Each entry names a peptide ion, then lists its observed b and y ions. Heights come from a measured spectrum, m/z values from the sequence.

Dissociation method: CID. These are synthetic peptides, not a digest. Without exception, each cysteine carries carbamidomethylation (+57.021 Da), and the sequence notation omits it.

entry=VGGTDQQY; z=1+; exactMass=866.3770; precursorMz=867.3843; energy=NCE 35
MZ,rel_int [%],ion
310.140,4,y2
315.166,2,b4
430.193,16,b5
438.198,15,y3
553.225,7,y4
558.252,35,b6
654.273,4,y5
686.310,100,b7
711.294,22,y6
768.316,11,y7

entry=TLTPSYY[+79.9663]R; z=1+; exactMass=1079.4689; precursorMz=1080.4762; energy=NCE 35
MZ,rel_int [%],ion
418.149,1,y2
581.212,3,y3
668.244,21,y4
765.297,100,y5
866.344,33,y6
906.365,1,b7
979.428,5,y7

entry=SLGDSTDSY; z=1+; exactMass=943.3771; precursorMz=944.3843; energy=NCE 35
MZ,rel_int [%],ion
269.113,1,y2
373.172,16,b4
384.140,3,y3
460.204,19,b5
485.188,7,y4
561.251,15,b6
572.220,20,y5
676.278,100,b7
687.247,6,y6
744.268,80,y7
763.310,94,b8
857.352,3,y8

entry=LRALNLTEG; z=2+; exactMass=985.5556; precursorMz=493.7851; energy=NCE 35
MZ,rel_int [%],ion
205.082,19,y2
270.192,5,b2
306.130,19,y3
341.230,2,b3
391.748,16,b7^2+
419.214,11,y4
437.243,6,y8^2+
454.314,13,b4
456.269,100,b8^2+
533.257,7,y5
568.357,14,b5
681.441,39,b6
717.378,5,y7
782.488,81,b7

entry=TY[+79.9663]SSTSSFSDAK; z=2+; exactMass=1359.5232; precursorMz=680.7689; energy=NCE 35
MZ,rel_int [%],ion
218.150,8,y2
333.177,4,y3
345.085,49,b2
420.209,14,y4
421.698,1,y8^2+
432.117,18,b3
465.214,1,y9^2+
519.149,11,b4
567.277,20,y5
620.196,5,b5
630.245,7,y11^2+
654.309,37,y6
707.228,2,b6
741.341,36,y7
794.260,1,b7
842.389,50,y8
929.421,29,y9
941.329,4,b8
1016.453,100,y10
1028.361,2,b9
1143.388,15,b10
1214.425,8,b11
1259.483,1,y11